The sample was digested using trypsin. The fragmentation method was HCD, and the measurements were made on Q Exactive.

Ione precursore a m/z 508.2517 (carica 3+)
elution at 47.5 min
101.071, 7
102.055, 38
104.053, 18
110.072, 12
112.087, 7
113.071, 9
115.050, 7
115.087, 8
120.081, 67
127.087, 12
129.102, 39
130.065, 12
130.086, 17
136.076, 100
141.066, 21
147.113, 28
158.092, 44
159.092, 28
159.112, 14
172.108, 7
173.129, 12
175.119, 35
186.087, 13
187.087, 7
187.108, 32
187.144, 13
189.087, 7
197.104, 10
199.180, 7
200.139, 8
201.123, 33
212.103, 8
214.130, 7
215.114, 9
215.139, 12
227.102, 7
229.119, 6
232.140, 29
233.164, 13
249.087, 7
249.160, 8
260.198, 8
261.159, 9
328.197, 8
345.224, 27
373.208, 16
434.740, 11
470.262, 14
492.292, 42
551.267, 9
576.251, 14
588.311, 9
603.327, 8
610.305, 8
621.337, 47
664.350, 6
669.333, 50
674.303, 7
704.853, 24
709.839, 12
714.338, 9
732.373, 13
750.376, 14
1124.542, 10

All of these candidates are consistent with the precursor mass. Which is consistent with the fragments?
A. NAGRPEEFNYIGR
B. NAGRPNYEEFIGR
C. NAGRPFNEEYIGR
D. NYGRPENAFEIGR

Answer: B, NAGRPNYEEFIGR. Ion matches (b and y): 7 for A, 11 for B, 7 for C and 5 for D.

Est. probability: 0.99
Interpreted peaks: 136.076 (imm Y), 120.081 (imm F), 669.333 (y11++), 621.337 (y5+), 158.092 (a2+), 492.292 (y4+), 102.055 (imm E), 175.119 (y1+), 232.140 (y2+), 345.224 (y3+), 704.853 (y12++), 750.376 (y6+), 186.087 (b2+), 732.373 (y6-H2O+), 233.164 (internal FI-CO), 1124.542 (y9+), 261.159 (internal FI), 215.114 (a3+), 328.197 (y3-NH3+), 212.103 (internal PN), 610.305 (b6+), 603.327 (y5-H2O+), 112.087 (imm R-NH3), 214.130 (y2-H2O+)